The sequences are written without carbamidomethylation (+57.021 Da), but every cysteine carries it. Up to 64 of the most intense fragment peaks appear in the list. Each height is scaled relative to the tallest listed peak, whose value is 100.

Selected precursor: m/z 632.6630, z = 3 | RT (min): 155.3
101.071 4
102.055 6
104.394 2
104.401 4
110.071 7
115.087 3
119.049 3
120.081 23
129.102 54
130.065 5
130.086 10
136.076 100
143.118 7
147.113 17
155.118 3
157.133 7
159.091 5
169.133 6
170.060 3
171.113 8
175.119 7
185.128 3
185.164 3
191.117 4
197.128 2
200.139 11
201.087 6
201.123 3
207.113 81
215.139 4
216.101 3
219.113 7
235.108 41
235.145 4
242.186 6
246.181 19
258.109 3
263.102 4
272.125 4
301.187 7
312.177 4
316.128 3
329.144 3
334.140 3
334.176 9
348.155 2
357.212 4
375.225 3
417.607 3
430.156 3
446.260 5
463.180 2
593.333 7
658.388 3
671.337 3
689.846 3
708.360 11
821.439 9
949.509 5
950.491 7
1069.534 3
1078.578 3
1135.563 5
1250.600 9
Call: AYVALKDGQEIDFAEVK
ID confidence: 99%
Modified residues: none
Error: -0.2 ppm
Bond coverage: 13 of 16
Source protein: Large ribosomal subunit protein uL23 (rplW, Q7WRC3)
Species: Bordetella bronchiseptica
Peaks accounted for: y1 (147.113); y2 (246.181); y3 (375.225); y4 (446.260); y5 (593.333); y6 (708.360); y7 (821.439); y8 (950.491); y10 (1135.563); y11 (1250.600); y12^2+ (689.846); b2 (235.108); b3 (334.176); y1-H2O (129.102); y1-NH3 (130.086); y3-H2O (357.212); a2 (207.113); int(VA-CO) (143.118); int(AL-CO) (157.133); int(VA) (171.113); int(AL) (185.128); int(FA-CO) (191.117); int(AE) (201.087); int(FA) (219.113); int(LK) (242.186); int(QE) (258.109); int(DF) (263.102); int(DFA) (334.140); int(FAE) (348.155); int(DGQE) (430.156); int(DFAE) (463.180); imm(Q) (101.071); imm(E) (102.055); imm(F) (120.081); imm(Y) (136.076)

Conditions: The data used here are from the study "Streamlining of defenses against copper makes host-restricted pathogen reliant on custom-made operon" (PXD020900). Organism(s): Bordetella bronchiseptica. The sample: material: cells; medium: Stainer-Scholte medium. For digestion, trypsin was used. Data acquired on Q Exactive.